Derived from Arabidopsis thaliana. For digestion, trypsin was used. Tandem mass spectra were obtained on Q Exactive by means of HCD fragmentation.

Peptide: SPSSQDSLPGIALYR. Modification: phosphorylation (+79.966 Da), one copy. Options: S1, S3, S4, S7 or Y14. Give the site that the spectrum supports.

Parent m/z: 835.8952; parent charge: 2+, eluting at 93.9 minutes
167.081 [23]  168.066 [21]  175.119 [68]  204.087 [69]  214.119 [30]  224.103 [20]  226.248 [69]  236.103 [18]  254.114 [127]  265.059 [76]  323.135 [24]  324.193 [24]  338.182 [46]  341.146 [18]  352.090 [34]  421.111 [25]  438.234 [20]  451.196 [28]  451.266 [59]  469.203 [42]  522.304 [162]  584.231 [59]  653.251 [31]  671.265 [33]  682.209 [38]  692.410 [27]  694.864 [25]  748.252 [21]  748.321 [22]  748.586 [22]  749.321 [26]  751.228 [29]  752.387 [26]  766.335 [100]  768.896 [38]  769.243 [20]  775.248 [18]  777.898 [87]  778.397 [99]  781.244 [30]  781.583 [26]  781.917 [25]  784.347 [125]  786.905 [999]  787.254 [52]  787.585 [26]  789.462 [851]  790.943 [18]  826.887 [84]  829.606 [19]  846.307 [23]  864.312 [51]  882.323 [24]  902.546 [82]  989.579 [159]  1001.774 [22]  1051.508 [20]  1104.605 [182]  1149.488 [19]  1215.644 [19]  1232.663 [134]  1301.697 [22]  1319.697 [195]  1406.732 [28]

The position is S1, as in S(ph)PSSQDSLPGIALYR. Ion evidence (b2 at 265.059, y14++ at 752.387 and y13 at 1406.732) fits S1, not S3. Localization to S1 is in line with b2 at 265.059, b3 at 352.090 and y12 at 1319.697; localization to S4 is not. With the modification on S1 there is a fit to y9 at 989.579, y10 at 1104.605 and y12 at 1319.697; with it on S7 there is not.

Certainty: 0.99
Ions assigned:
167.08	b2-H3PO4
175.12	y1
254.11	b3-H3PO4
265.06	b2
338.18	y2
341.15	b4-H3PO4
352.09	b3
421.11	b4-H2O
451.27	y3
469.20	b5-H3PO4
522.30	y4
584.23	b6-H3PO4
671.27	b7-H3PO4
682.21	b6
692.41	y6
694.86	y13-H2O++
751.23	b7-H2O
752.39	y14++
769.24	b7
784.35	b8-H3PO4
786.91	precursor-H3PO4++
789.46	y7
826.89	precursor-H2O++
864.31	b8-H2O
882.32	b8
902.55	y8
989.58	y9
1051.51	b11-H3PO4
1104.61	y10
1149.49	b11
1215.64	y11-NH3
1232.66	y11
1319.70	y12
1406.73	y13